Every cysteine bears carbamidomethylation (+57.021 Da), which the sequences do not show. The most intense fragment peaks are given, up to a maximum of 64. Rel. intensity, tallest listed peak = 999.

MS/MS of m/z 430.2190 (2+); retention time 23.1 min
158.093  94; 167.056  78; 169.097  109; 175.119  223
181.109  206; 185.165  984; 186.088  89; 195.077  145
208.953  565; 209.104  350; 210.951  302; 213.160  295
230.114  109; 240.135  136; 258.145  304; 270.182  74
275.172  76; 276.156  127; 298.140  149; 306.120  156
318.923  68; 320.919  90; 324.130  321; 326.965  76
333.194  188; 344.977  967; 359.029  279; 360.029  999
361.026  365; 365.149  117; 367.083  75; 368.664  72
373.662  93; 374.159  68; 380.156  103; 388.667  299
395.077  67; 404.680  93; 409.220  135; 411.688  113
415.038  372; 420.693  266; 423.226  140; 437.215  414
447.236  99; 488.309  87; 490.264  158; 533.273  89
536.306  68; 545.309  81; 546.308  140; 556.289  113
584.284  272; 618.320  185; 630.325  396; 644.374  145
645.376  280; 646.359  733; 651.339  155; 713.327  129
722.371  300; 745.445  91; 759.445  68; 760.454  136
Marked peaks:
a2 181.11
b2 209.10
y2-H2O 258.15
y2 276.16
b3-H2O 306.12
b3 324.13
a4 409.22
y3 423.23
b4 437.22
y4 536.31
a5 556.29
b5 584.28
y5 651.34
b6 713.33
y6 722.37
Candidates, best first:
1. HADIFEK (confident)
Modifications: none | Monoisotopic mass: 858.4236 Da | Precursor mass error: -0.1 ppm | Backbone bonds with an ion: 6 of 6 | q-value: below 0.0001 | Protein match: Gluconokinase (aq_288, O66641) | Protein's organism: Aquifex aeolicus

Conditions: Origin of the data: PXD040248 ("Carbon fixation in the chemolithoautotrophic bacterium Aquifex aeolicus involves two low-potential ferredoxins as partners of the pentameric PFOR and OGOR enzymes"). Species of origin: Aquifex aeolicus. Proteins were subjected to digestion with trypsin. Mass spectrometer: Q Exactive. Fragmentation method: HCD.